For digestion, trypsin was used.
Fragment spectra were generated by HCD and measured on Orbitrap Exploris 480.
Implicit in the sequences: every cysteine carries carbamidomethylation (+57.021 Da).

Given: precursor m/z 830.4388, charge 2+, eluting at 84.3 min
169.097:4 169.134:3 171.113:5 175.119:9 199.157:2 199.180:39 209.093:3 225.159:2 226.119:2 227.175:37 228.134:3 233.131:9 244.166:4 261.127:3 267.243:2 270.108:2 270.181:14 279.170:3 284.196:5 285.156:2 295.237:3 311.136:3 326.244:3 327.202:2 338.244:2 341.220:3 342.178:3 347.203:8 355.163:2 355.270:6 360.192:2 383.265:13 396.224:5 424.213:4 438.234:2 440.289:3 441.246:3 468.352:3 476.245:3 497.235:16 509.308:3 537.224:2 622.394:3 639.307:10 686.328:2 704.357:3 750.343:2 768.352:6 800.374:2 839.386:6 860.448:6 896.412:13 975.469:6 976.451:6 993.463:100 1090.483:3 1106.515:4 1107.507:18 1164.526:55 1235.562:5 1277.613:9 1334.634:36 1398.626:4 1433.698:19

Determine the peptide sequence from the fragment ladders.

Taking the precursor at m/z 830.4388 with its charge of 2+, we get a neutral mass of 1658.863 Da.

Reading from the C-terminal end, the y series starts at water plus a proton (19.018):
y1 175.119: +156.101 = R
y3 347.203: +172.084 = a mass that would fit A + T
y4 476.245: +129.042 = E
y5 639.307: +163.062 = Y
y6 768.352: +129.045 = E
y7 839.386: +71.034 = A
y8 896.412: +57.026 = G
y9 993.463: +97.051 = P
y10 1107.507: +114.044 = N
y11 1164.526: +57.019 = G
y12 1277.613: +113.087 = L/I
y13 1334.634: +57.021 = G
y14 1433.698: +99.064 = V
Delta mass, final y ion to intact peptide (MH+): 226.17 = possibly L/I + L/I

b series read N-terminus first; origin at a proton (1.007):
b2 227.175: +226.168 = possibly L/I + L/I
b3 326.244: +99.069 = V
b4 383.265: +57.021 = G

These steps get as far as <226.168>VGLGNPGAEYE<172.084>R, leaving the gaps open. Any L could be I.

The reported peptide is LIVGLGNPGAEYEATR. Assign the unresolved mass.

Gap 226.168 -> LI (226.168)
Gap 172.084 -> AT (172.085)
Whole peptide: calculated 1658.863 Da, measured 1658.863.

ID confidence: confident
Peak identities: 993.463 is y9, 1164.526 is y11, 199.180 is a2, 227.175 is b2, 1334.634 is y13, 1433.698 is y14, 1107.507 is y10, 497.235 is y9(2+), 270.181 is IVG internal, 383.265 is b4, 896.412 is y8, 639.307 is y5, 1277.613 is y12, 175.119 is y1, 347.203 is y3, 355.270 is a4, 768.352 is y6, 839.386 is y7, 171.113 is GL internal, 342.178 is GLGN internal, 1090.483 is y10-17, 476.245 is y4, 228.134 is GLG internal, 326.244 is b3, 226.119 is PGA internal, 327.202 is VGLG internal, 750.343 is y6-18, 355.163 is PGAE internal, 285.156 is LGN internal
Likely also present: M(+15.99)LYEMDGVSEELAR, 2+, precursor 829.87. Ions: 261.127 is b2, 704.357 is y6, 860.448 is y8, 975.469 is y9, 1106.515 is y10, 1235.562 is y11, 1398.626 is y12